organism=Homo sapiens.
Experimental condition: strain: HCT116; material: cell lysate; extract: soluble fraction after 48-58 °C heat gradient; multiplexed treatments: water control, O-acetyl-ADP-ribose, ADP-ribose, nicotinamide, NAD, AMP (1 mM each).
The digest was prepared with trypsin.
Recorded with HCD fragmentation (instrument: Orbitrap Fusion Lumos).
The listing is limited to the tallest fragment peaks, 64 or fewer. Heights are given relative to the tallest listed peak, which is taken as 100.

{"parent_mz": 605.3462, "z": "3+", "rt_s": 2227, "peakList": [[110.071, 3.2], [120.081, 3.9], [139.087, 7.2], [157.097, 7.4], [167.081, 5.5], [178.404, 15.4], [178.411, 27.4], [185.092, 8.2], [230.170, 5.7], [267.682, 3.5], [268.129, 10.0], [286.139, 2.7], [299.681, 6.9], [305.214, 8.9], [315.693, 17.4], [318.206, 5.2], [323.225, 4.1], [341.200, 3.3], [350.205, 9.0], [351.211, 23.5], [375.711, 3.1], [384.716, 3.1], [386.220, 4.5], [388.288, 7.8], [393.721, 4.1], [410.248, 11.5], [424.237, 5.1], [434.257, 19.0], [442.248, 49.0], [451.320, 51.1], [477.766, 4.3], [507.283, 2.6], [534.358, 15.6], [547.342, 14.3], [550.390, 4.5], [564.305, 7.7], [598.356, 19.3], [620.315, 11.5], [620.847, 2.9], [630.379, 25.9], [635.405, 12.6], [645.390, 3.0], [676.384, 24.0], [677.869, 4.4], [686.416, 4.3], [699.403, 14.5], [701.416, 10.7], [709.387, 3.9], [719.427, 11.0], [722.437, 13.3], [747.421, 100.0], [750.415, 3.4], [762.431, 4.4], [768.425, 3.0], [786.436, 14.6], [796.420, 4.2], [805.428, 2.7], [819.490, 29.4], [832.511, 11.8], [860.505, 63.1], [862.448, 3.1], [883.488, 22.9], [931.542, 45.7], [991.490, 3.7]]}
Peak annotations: y1 (451.320) | y2 (598.356) | y2(2+) (299.681) | y3 (699.403) | y3(2+) (350.205) | y4 (786.436) | y4(2+) (393.721) | y5 (883.488) | y5(2+) (442.248) | y6(2+) (477.766) | b1 (434.257) | b2 (547.342) | b3 (676.384) | b4 (747.421) | b5 (860.505) | b6 (931.542) | y2-CH4SO (534.358) | y2-CH4SO(2+) (267.682) | y3-CH4SO (635.405) | y3-CH4SO(2+) (318.206) | y3-H2O(2+) (341.200) | y4-CH4SO (722.437) | y4-H2O (768.425) | y4-H2O(2+) (384.716) | y5-CH4SO (819.490) | y5-CH4SO(2+) (410.248) | a4 (719.427) | a5 (832.511) | int(PS-CO) (157.097) | int(PS-H2O) (167.081) | int(PS) (185.092) | int(PST-H2O) (268.129) | int(PST) (286.139) | intact tag (305.214)
Plausible peptides:
1. (tmtpro)-EIT(fo)ALAPSTM(ox)K(tmtpro)	0.80
2. anything else	0.20
Observed mass: 1813.017 Da